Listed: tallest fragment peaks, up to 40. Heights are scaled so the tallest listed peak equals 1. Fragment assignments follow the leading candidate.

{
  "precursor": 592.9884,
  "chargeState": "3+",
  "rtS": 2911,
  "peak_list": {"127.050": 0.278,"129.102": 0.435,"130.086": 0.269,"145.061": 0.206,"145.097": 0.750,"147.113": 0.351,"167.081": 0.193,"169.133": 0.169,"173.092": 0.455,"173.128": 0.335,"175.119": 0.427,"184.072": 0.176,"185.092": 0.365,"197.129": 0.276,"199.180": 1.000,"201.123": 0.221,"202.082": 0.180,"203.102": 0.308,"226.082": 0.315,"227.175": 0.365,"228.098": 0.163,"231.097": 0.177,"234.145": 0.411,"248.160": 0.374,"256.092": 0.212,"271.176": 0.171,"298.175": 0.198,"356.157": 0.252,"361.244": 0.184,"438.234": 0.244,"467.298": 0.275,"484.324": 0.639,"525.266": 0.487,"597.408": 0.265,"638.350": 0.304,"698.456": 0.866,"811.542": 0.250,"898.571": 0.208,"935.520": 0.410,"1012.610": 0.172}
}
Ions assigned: 147.11 = y1 +K, 234.15 = y2 +S, 438.23 = y4 +GF, 525.27 = y5 +S, 638.35 = y6 +L, 935.52 = y9 +PSL, 227.18 = b2 +LL, 129.10 = y1-H2O, 130.09 = y1-NH3, 199.18 = a2, 298.18 = internal PSL
Candidates:
* LLSGTQNQPSLLSGFSK (prob. 0.90)
Calculated mass: 1775.9418 Da
Mass error: +0.9 ppm
Bonds covered: 7 of 16
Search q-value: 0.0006
Neutral mass: 1775.943 Da
Peptide ends: one end was not made by the enzyme

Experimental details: enzyme=trypsin. Fragmentation technique: HCD.